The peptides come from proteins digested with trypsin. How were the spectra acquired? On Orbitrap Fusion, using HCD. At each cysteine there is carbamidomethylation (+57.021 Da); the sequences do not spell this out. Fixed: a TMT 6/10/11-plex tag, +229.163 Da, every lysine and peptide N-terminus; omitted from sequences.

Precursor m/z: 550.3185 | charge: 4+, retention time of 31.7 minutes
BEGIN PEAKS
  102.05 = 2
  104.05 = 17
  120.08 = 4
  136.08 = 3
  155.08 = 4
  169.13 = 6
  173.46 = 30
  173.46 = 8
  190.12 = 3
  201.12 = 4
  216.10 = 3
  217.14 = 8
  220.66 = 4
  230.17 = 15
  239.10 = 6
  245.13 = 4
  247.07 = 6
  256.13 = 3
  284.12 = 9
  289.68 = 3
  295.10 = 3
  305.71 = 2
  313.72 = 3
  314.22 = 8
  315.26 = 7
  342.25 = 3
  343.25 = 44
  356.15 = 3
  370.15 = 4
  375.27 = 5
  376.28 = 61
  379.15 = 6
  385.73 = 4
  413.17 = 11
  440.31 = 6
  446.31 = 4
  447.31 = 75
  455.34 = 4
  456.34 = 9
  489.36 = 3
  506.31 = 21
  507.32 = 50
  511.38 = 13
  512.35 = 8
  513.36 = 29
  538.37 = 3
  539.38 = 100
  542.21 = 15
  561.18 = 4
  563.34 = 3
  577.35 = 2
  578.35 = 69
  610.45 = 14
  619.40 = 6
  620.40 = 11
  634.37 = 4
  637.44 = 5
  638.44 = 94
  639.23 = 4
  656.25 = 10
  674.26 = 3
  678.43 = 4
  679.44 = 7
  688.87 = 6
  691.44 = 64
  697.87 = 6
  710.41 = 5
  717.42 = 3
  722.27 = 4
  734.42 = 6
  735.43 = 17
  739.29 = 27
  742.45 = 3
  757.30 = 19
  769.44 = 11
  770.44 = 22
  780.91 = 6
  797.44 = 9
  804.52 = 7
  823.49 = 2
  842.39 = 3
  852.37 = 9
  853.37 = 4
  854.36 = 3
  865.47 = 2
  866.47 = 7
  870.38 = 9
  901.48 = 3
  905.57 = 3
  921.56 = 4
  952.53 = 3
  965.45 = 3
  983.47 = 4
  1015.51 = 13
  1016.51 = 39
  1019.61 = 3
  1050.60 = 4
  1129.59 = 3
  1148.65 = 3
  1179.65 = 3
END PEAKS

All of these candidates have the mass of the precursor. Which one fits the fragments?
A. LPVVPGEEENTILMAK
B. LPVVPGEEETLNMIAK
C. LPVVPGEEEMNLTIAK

LPVVPGEEENTILMAK, listed as A. Matched b and y ions by option: 17 for A, 13 for B and 12 for C.

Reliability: very strong
Explained peaks: 539.38 (b3), 638.44 (b4), 447.31 (y2), 578.35 (y3), 691.44 (y4), 376.28 (y1), 343.25 (b1), 104.05 (immonium M), 542.21 (PGEEE internal), 230.17 (intact tag), 610.45 (a4), 511.38 (a3), 413.17 (PGEE internal), 656.25 (PGEEEN internal), 284.12 (PGE internal), 217.14 (LM-CO internal), 804.52 (y5), 315.26 (a1), 780.91 (y12++), 440.31 (b2), 1050.60 (b8), 245.13 (LM internal), 921.56 (b7), 155.08 (PG internal), 1148.65 (y8), 1179.65 (b9), 289.68 (y3++), 1019.61 (y7), 905.57 (y6), 216.10 (NT internal), 102.05 (immonium E)